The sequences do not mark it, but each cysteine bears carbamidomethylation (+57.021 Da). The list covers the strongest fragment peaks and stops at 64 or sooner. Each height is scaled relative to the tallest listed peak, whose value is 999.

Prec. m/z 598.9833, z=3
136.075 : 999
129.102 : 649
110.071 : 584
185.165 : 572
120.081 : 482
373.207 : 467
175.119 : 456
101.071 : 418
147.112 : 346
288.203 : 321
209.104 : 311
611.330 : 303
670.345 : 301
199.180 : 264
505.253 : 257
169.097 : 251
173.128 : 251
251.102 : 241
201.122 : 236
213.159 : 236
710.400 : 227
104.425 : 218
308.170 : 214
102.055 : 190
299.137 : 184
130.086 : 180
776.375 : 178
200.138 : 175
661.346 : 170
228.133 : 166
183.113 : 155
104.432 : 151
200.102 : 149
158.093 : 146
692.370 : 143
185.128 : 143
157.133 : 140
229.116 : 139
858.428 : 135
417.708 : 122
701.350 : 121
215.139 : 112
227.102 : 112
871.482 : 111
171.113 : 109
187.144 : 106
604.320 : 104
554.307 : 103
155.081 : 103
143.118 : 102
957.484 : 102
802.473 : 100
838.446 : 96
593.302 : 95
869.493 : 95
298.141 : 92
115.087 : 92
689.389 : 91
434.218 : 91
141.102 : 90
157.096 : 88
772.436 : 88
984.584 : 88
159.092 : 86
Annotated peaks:
y1 147.11
y3 373.21
y6 670.35
y8 858.43
y9 957.48
b2 209.10
b3 308.17
b5 554.31
b6 611.33
b7 710.40
b8 838.45
y1-H2O 129.10
y1-NH3 130.09
precursor-NH3 3+ 593.30
int. PAE 298.14
imm. Q 101.07
imm. E 102.06
imm. H 110.07
imm. F 120.08
Best match: AHVFVGVQVSTPAEPEK (confident, 99%)
Modified residues: none | Elemental formula: C81H127N21O25 | Bond coverage: 10 of 16 | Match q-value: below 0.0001 | Organism: Bordetella bronchiseptica | Neutral mass: 1793.928 Da | Order not shown by the fragments: A1-H2, F4-V5, S10-T11, P12-E14, P15-E16

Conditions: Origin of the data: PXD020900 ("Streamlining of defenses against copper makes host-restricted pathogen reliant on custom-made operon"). This sample is of Bordetella bronchiseptica origin. Sample conditions: material: cells; medium: Stainer-Scholte medium. Protease for the digest: trypsin. Note that the instrument was Q Exactive.